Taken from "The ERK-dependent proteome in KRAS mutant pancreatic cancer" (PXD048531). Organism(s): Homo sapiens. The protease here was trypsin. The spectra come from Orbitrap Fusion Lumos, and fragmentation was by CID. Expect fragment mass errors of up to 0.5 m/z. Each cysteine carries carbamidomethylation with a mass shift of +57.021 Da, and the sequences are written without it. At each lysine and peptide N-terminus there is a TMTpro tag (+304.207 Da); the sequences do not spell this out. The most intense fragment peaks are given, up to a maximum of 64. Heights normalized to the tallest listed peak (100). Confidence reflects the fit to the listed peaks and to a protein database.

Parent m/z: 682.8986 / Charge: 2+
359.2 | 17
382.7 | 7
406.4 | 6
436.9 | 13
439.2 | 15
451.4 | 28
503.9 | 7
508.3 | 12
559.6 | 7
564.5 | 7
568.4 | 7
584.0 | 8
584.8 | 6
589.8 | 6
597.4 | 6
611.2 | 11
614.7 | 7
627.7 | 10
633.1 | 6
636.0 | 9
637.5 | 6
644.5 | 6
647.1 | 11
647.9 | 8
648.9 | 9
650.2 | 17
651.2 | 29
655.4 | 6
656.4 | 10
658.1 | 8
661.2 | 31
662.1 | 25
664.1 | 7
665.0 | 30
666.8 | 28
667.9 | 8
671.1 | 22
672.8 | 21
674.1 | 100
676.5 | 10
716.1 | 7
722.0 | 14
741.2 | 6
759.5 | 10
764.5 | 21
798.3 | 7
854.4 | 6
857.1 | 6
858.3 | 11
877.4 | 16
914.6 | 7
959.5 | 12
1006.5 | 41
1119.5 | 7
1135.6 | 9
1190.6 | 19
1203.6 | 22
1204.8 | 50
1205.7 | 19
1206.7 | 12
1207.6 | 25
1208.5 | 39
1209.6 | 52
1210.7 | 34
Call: TNMLLELAR (0.99)
Mods: only the fixed ones; Molecular formula: C53[13C]7H106N14[15N]2O17S; Calculated mass: 1363.7818 Da; Precursor mass error: +0.6 ppm; Explained intensity: 23%; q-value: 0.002; Protein: E3 ubiquitin-protein ligase RNF181 (RNF181, Q9P0P0); Measured neutral mass: 1363.783 Da; Residues the ladder does not order: N2-M3
Peak annotations: y3 (359.2), b3 (651.2), p-H2O^2 (674.1), b5 (877.4), y8 (959.5), b6 (1006.5), b7 (1119.5), b8 (1190.6)